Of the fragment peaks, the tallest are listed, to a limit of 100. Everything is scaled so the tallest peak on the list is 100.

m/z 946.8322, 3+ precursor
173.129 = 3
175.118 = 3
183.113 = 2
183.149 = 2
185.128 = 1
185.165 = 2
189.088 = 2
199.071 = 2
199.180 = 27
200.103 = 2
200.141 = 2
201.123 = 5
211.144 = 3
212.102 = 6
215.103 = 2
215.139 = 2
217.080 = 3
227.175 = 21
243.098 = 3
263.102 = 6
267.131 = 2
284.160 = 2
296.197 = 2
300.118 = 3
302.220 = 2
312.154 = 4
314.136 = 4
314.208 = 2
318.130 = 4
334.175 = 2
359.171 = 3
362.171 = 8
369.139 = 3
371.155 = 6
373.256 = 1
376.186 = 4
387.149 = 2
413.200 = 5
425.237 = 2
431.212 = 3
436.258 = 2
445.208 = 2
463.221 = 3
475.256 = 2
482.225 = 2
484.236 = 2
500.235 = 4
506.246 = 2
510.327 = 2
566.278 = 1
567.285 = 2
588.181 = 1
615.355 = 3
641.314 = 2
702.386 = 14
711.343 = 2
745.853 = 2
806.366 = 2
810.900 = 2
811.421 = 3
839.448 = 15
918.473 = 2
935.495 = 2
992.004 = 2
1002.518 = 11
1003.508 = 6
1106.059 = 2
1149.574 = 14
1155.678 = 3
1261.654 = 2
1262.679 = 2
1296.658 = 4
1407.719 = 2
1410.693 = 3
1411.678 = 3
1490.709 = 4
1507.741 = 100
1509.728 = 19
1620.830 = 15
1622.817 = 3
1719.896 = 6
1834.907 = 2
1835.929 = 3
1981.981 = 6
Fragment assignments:
y12: 1507.741
a2: 199.180
b2: 227.175
y13: 1620.830
y7: 839.448
y9: 1149.574
y6: 702.386
y8: 1002.518
FDV internal: 362.171
PN internal: 212.102
FD internal: 263.102
y16: 1981.981
y14: 1719.896
LS internal: 201.123
y12-NH3: 1490.709
IFD internal: 376.186
SET internal: 318.130
y10: 1296.658
PNF internal: 359.171
LS-CO internal: 173.129
SET-H2O internal: 300.118
LSET internal: 431.212
SIFD internal: 463.221
LP internal: 211.144
SE internal: 217.080
y11: 1410.693
y5: 615.355
y1: 175.118
y15: 1834.907
SE-H2O internal: 199.071
IFDV internal: 475.256
DVLP internal: 425.237
TS internal: 189.088
ILS-H2O internal: 296.197
LS-H2O internal: 183.113
LP-CO internal: 183.149
DV internal: 215.103
y12-NH3++: 745.853
PNFFYH internal: 806.366
ILS internal: 314.208
y9-H2O++: 566.278
y3: 373.256
Proposed sequence: LILSETSIFDVLPNFFYHSNQVVR (confidence 95%)
Calculated monoisotopic mass: 2837.4752 Da; Mass error: -0.2 ppm; Explained intensity: 73%; Bond coverage: 15 of 23; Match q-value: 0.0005; Species: Homo sapiens

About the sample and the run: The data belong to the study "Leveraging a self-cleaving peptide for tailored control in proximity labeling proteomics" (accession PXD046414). The sample was sourced from Homo sapiens. Digest: trypsin. The instrument used was Q Exactive HF. These are deconvoluted peaks, so an ion of higher charge, the precursor included, can appear at its 1+ m/z.